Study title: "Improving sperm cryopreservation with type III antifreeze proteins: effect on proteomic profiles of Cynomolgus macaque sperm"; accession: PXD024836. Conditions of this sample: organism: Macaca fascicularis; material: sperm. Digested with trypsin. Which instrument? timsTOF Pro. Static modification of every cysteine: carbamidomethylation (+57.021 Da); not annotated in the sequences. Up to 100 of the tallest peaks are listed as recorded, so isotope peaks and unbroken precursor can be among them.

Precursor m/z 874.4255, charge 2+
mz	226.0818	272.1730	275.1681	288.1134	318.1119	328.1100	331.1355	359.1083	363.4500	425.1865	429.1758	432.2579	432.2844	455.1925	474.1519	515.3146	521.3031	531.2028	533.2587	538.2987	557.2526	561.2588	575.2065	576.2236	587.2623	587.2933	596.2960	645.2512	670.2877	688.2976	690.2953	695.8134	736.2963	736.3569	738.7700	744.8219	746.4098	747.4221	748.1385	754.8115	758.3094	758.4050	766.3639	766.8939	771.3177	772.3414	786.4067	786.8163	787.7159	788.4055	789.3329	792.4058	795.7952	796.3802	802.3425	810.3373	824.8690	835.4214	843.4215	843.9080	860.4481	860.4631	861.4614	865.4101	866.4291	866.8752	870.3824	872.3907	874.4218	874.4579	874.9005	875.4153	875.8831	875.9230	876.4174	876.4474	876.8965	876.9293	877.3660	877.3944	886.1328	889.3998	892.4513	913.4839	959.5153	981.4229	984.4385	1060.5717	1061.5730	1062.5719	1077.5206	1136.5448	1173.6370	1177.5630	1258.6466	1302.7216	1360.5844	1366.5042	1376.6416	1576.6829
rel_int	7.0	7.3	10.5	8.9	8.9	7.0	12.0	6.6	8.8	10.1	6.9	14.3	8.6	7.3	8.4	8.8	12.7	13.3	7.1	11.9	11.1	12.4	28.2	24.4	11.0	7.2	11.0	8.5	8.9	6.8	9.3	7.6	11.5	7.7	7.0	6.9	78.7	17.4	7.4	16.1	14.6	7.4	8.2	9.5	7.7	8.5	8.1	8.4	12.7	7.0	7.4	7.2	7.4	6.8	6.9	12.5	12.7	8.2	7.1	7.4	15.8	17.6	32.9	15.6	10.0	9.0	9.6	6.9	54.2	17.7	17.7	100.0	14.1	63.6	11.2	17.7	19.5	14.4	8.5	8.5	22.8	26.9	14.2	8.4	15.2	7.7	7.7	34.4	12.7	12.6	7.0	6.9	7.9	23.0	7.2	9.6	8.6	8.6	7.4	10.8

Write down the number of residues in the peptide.
Residues: 15.

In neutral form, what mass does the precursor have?
Take the m/z, subtract 1.00728, multiply what remains by 2, and you get 1746.836 Da.

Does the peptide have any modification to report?
The answer is no.

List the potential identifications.
AMDQEITVNPQFVQK [99%]

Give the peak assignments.
m/z 275.1681: y2+
m/z 318.1119: b3+
m/z 521.3031: y4+
m/z 575.2065: b5+
m/z 670.2877: b6-H2O+
m/z 688.2976: b6+
m/z 746.4098: y6+
m/z 771.3177: b7-H2O+
m/z 789.3329: b7+
m/z 843.4215: y7-NH3+
m/z 860.4631: y7+
m/z 865.4101: precursor-H2O++
m/z 870.3824: b8-H2O+
m/z 959.5153: y8+
m/z 984.4385: b9-H2O+
m/z 1060.5717: y9+
m/z 1061.5730: y9+ M+1
m/z 1062.5719: y9+ M+2
m/z 1173.6370: y10+
m/z 1302.7216: y11+

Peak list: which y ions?
y2, y4, y6, y7, y8, y9, y10 and y11.